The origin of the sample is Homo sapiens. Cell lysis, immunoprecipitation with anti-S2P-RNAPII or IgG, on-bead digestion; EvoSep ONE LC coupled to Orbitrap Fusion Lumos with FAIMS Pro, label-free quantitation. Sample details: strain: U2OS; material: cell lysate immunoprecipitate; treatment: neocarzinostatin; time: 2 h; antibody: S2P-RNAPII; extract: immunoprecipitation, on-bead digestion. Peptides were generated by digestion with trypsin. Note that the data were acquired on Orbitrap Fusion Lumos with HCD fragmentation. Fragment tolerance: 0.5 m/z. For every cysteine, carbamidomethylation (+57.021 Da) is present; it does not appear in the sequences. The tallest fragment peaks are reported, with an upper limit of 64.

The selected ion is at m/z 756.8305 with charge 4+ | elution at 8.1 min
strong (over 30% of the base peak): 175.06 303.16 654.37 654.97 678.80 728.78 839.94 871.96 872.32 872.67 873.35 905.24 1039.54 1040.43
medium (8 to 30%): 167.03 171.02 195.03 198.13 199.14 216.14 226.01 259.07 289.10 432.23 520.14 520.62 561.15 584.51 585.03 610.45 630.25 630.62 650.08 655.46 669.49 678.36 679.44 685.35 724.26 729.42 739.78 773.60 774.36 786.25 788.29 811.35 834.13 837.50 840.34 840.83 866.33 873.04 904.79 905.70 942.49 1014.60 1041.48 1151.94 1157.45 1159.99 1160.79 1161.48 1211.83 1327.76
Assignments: 175.06 is y1; 198.13 is b2-18; 199.14 is b2-17; 216.14 is b2; 303.16 is y2; 432.23 is y3; 584.51 is y9^2+; 610.45 is y14^3+; 678.80 is b12-98^2+; 724.26 is y5; 728.78 is y11^2+; 786.25 is y12^2+; 811.35 is y6; 839.94 is y19^3+ or y20-98^3+; 872.67 is y20^3+; 942.49 is y7; 1039.54 is y8; 1040.43 is y8 isotope; 1159.99 is y18-98^2+
Top hit: SKPPPTYES[Phospho]EEEDKCKPMSYEEKR, probability 75% or SKPPPTY[Phospho]ESEEEDKCKPMSYEEKR, probability 5% or something else, probability 20%